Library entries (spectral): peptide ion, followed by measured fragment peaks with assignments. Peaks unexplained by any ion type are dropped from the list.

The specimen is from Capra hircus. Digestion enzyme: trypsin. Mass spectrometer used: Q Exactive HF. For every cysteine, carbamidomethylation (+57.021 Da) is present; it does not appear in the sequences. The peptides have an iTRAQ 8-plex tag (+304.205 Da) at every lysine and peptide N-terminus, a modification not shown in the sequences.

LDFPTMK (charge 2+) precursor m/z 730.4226
-----
104.0528	5 (Imm-M)
171.1130	3 (PT-CO internal)
181.0974	5 (PT-H2O internal)
199.1081	4 (PT internal)
305.2090	17 (whole tag)
312.1381	3 (PTM-H2O internal)
328.1657	2 (FPT-H2O internal)
330.1449	2 (PTM internal)
346.1773	2 (FPT internal)
390.2982	9 (a1)
418.2933	35 (b1)
451.3146	24 (y1)
533.3203	100 (b2)
582.3563	11 (y2)
652.3941	17 (a3)
680.3889	28 (b3)
683.4039	7 (y3)
762.4431	2 (y4-H2O)
777.4401	4 (b4)
780.4559	25 (y4)
850.4962	2 (a5)
860.4783	5 (b5-H2O)
878.4923	6 (b5)
909.5157	2 (y5-H2O)
927.5244	15 (y5)
981.5361	2 (a6)
1009.5273	3 (b6)
1042.5498	6 (y6)
-----
Assignment confidence: 0.99

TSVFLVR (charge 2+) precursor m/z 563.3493
-----
112.0871	7 (Imm-R-NH3)
158.0926	17 (y1-NH3)
175.1190	100 (y1)
257.1614	18 (y2-NH3)
274.1867	8 (y2)
334.1758	7 (SVF internal)
370.2451	5 (y3-NH3)
387.2716	8 (y3)
447.2620	5 (SVFL internal)
475.2873	14 (b2-H2O)
493.2889	13 (b2)
534.3403	17 (y4)
554.3440	9 (parent-H2O 2+)
574.3450	10 (b3-H2O)
592.3532	24 (b3)
633.4112	12 (y5)
720.4438	25 (y6)
721.4275	6 (b4-H2O)
739.4238	31 (b4)
852.5015	8 (b5)
-----
Assignment confidence: 0.98